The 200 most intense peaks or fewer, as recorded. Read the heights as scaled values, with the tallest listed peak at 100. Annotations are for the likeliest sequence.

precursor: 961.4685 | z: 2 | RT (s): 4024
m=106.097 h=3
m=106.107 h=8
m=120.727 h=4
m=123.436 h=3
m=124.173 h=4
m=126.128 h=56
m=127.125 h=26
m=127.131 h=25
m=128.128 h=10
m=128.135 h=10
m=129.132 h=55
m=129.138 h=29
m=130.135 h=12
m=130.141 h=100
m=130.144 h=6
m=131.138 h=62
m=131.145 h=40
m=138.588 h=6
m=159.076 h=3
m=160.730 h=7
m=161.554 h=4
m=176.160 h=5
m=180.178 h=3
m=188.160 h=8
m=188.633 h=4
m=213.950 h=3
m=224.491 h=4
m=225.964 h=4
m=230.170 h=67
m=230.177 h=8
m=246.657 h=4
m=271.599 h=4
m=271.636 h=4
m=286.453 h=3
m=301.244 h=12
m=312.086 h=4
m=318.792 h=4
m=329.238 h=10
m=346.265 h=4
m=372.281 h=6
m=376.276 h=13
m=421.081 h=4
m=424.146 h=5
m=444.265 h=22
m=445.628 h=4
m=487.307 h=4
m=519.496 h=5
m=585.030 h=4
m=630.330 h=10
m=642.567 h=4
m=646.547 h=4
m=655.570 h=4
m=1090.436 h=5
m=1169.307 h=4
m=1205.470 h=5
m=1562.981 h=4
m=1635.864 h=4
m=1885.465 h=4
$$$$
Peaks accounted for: 376.276 -> y1 +K(+229.16), 329.238 -> b1 +(+229.16)-V, 444.265 -> b2 +D, 630.330 -> b4 +AD, 1090.436 -> b8, 1205.470 -> b9 +D, 301.244 -> a1, 487.307 -> a3, 230.170 -> whole tag, 126.128 -> reporter, 127.125 -> reporter, 127.131 -> reporter, 128.128 -> reporter, 128.135 -> reporter, 129.132 -> reporter, 129.138 -> reporter, 130.135 -> reporter, 130.141 -> reporter, 130.144 -> reporter, 131.138 -> reporter, 131.145 -> reporter
ID: (+229.16)-VDADDDDDDEVIK(+229.16) (confidence 0.99)
PTMs: a TMT 6/10/11-plex tag on the N-terminus and a TMT 6/10/11-plex tag on K13
Chemical formula: C74[13C]8H130N16[15N]2O34
Calculated monoisotopic mass: 1920.9206 Da
Share of listed intensity explained: 78%
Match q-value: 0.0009
Precursor neutral mass: 1920.922 Da
Order not fixed by the main ion series: A3-D4, E10-I12

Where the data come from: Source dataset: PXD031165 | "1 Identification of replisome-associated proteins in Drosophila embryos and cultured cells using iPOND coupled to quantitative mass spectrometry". The specimen is from Drosophila melanogaster. Recorded for this sample: material: whole embryos; time: 3-5 h after egg laying (post-MZT); extract: iPOND streptavidin pull-down of EdU-labelled nascent chromatin; multiplexed conditions: EdU pulse and thymidine chase replicates. The sample was digested using trypsin. Fragmentation by HCD.